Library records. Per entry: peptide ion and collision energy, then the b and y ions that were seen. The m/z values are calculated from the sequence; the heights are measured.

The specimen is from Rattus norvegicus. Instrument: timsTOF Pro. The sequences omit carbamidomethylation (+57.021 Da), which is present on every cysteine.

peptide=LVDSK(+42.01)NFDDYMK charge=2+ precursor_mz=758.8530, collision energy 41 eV
213.160 491 "b2" / 278.153 517 "y2" / 328.187 405 "b3" / 415.219 775 "b4" / 441.217 508 "y3" / 556.244 999 "y4" / 585.324 655 "b5" / 671.271 836 "y5" / 818.339 568 "y6" / 846.436 448 "b7"
932.382 740 "y7" / 1102.487 672 "y8" / 1189.519 388 "y9" / 1239.553 396 "b10" / 1304.546 637 "y10" / 1403.615 379 "y11"

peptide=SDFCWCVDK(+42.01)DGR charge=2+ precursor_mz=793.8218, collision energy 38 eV
232.140 243 "y2" / 347.167 277 "y3" / 350.135 270 "b3" / 510.165 421 "b4" / 517.273 323 "y4" / 632.300 553 "y5" / 696.245 541 "b5" / 731.368 873 "y6" / 856.275 224 "b6" / 891.399 999 "y7"
955.344 227 "b7" / 1070.371 34 "b8" / 1077.478 707 "y8" / 1237.509 197 "y9" / 1240.476 101 "b9" / 1355.503 184 "b10" / 1384.577 138 "y10"

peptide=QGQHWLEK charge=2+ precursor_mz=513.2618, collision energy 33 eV
276.155 902 "y2" / 389.239 795 "y3" / 451.205 634 "b4" / 575.319 763 "y4" / 637.284 988 "b5" / 712.378 666 "y5" / 750.368 999 "b6" / 840.436 204 "y6" / 879.411 988 "b7" / 897.458 354 "y7"

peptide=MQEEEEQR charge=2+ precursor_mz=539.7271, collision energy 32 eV
389.149 500 "b3" / 432.220 687 "y3" / 518.192 895 "b4" / 561.263 833 "y4" / 647.234 333 "b5" / 690.305 978 "y5" / 819.348 999 "y6" / 947.406 677 "y7"

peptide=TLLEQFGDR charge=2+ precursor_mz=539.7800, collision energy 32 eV
215.139 677 "b2" / 328.223 226 "b3" / 347.167 532 "y3" / 457.266 290 "b4" / 494.236 475 "y4" / 585.324 362 "b5" / 622.294 926 "y5" / 751.337 540 "y6" / 864.421 999 "y7" / 904.441 500 "b8"

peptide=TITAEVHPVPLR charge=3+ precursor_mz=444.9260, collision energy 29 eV
359.722 211 "y6 2+" / 385.256 464 "y3" / 409.256 198 "y7 2+" / 473.777 26 "y8 2+" / 484.324 216 "y4" / 509.296 269 "y9 2+" / 516.266 104 "b5" / 559.819 506 "y10 2+" / 581.377 999 "y5" / 718.436 378 "y6"
817.504 94 "y7" / 946.547 337 "y8" / 948.515 211 "b9" / 1017.584 130 "y9"

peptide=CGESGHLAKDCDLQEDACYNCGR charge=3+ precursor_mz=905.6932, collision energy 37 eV
506.214 951 "y4" / 628.214 722 "b6" / 669.277 879 "y5" / 722.303 421 "b13 2+" / 786.333 470 "b14 2+" / 812.336 289 "b8" / 829.308 229 "y6" / 830.811 879 "y13 2+" / 850.854 831 "b15 2+" / 888.325 445 "y14 2+"
900.345 409 "y7" / 943.886 999 "b17 2+" / 952.372 313 "y15 2+" / 1015.372 409 "y8" / 1144.415 590 "y9" / 1184.989 891 "y20 2+" / 1272.473 493 "y10"

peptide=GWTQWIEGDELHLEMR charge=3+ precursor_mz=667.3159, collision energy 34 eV
244.108 434 "b2" / 306.159 60 "y2" / 343.176 445 "y5 2+" / 345.156 244 "b3" / 399.718 999 "y6 2+" / 435.202 223 "y3" / 473.214 293 "b4" / 548.286 375 "y4" / 550.264 521 "y9 2+" / 614.785 456 "y10 2+"
671.327 375 "y11 2+" / 685.345 543 "y5" / 764.367 413 "y12 2+" / 772.378 288 "b6" / 798.429 396 "y6" / 828.396 299 "y13 2+" / 878.920 646 "y14 2+" / 927.472 244 "y7" / 1042.499 261 "y8" / 1099.520 228 "y9"
1228.563 391 "y10" / 1341.647 54 "y11"

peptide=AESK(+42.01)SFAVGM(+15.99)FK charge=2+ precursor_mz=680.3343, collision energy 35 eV
288.119 250 "b3" / 294.181 464 "y2" / 441.217 414 "y3" / 498.238 806 "y4" / 545.257 606 "b5" / 597.307 978 "y5" / 668.344 778 "y6" / 692.325 392 "b6" / 763.362 414 "b7" / 815.412 457 "y7"
862.430 335 "b8" / 902.444 999 "y8" / 1072.550 335 "y9" / 1159.582 71 "y10"

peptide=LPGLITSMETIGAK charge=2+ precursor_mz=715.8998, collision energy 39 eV
268.166 810 "b3" / 381.250 677 "b4" / 388.255 943 "y4" / 489.303 921 "y5" / 494.334 843 "b5" / 618.346 999 "y6" / 749.386 477 "y7" / 813.454 500 "b8" / 836.418 955 "y8" / 937.466 721 "y9"
1043.544 621 "b10" / 1050.550 500 "y10" / 1156.628 322 "b11" / 1220.656 422 "y12"

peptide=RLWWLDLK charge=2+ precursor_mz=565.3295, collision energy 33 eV
260.197 258 "y2" / 270.192 42 "b2" / 375.224 96 "y3" / 456.272 117 "b3" / 488.308 60 "y4" / 642.351 189 "b4" / 674.387 36 "y5" / 755.435 189 "b5" / 860.466 65 "y6" / 870.462 999 "b6"
973.551 6 "y7" / 983.546 87 "b7"

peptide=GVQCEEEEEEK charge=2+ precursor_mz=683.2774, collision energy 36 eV
405.198 999 "y3" / 534.241 842 "y4" / 663.283 975 "y5" / 792.326 927 "y6" / 921.368 638 "y7" / 1081.399 578 "y8"

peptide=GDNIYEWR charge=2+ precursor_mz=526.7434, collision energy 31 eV
287.099 401 "b3" / 361.198 708 "y2" / 490.241 593 "y3" / 653.304 999 "y4" / 766.388 510 "y5" / 880.431 562 "y6"